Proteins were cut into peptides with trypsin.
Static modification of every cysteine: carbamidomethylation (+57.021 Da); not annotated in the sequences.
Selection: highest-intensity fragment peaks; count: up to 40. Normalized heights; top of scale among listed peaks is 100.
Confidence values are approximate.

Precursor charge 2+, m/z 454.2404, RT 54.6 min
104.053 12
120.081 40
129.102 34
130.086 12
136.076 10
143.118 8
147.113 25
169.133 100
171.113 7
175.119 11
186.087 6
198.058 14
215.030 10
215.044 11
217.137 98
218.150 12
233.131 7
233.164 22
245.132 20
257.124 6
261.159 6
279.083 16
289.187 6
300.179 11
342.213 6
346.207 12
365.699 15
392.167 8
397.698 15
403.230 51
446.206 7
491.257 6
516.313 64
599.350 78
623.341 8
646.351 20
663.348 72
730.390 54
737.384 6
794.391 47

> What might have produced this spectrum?
1. IMM[Oxidation]LGGAAK, 99%

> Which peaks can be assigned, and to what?
104.053 M immonium | 129.102 y1-H2O | 130.086 y1-NH3 | 143.118 internal LG-CO | 147.113 y1 | 171.113 internal LG | 186.087 internal GGA | 217.137 a2 | 218.150 y2 | 245.132 b2 | 257.124 internal GGAA | 279.083 internal MM[Oxidation] | 289.187 y3 | 346.207 y4 | 365.699 y8-CH4SO 2+ | 392.167 b3 | 397.698 y8 2+ | 403.230 y5 | 516.313 y6 | 599.350 y7-CH4SO | 663.348 y7 | 730.390 y8-CH4SO | 794.391 y8

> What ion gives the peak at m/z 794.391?
m/z 794.391 represents y8, namely the last 8 residues (MMLGGAAK), charge 1+.

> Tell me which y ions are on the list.
y1, y2, y3, y4, y5, y6, y7 and y8.

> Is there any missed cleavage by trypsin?
Zero.

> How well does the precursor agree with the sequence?
The deviation from the calculated m/z of 454.2406 is -0.5 ppm.